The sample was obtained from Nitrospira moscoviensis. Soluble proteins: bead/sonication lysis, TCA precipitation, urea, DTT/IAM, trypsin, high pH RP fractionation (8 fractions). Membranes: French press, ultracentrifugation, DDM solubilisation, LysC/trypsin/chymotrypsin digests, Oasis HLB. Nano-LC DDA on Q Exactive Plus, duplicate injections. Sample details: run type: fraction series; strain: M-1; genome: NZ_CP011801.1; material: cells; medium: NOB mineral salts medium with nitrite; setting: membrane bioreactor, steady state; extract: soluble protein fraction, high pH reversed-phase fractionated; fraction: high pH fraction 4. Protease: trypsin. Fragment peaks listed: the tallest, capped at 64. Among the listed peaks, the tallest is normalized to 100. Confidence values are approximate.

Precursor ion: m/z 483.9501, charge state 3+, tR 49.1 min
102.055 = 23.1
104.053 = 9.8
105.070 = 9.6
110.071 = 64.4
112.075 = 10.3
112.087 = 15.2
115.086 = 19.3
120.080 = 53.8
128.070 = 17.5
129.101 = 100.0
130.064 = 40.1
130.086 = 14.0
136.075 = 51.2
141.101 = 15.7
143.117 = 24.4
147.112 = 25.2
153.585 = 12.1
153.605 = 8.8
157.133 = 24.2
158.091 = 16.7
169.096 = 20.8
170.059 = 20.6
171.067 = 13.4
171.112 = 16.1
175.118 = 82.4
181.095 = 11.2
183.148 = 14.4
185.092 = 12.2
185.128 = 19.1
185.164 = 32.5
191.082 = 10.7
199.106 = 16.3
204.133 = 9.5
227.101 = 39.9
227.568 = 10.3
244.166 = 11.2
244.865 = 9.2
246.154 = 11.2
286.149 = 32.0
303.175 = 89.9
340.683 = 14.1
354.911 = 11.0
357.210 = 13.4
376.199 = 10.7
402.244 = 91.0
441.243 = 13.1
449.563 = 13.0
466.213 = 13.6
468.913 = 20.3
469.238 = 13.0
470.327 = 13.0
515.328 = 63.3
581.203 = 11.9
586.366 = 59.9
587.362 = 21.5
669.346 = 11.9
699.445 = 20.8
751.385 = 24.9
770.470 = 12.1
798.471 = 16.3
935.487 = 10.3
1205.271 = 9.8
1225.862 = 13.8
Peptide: VKEPEPALALVGAR, probability 98%
Mods: none | Mass error: -4.6 ppm | Matched intensity: 38% | Cleavages seen: 9 of 13 | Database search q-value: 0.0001 | From protein: Multidrug efflux system protein (NITMOv2_0022, A0A0K2G680) | Protein's organism: Nitrospira moscoviensis | Order taken from the database: V1-E3, P4-P6
Ion assignments:
y1 175.118
y2 246.154
y3 303.175
y4 402.244
y5 515.328
y6 586.366
y7 699.445
y8 770.470
b3 357.210
b6(2+) 340.683
b7 751.385
b7(2+) 376.199
y1-17 158.091
y3-17 286.149
E immonium 102.055
R-17 immonium 112.087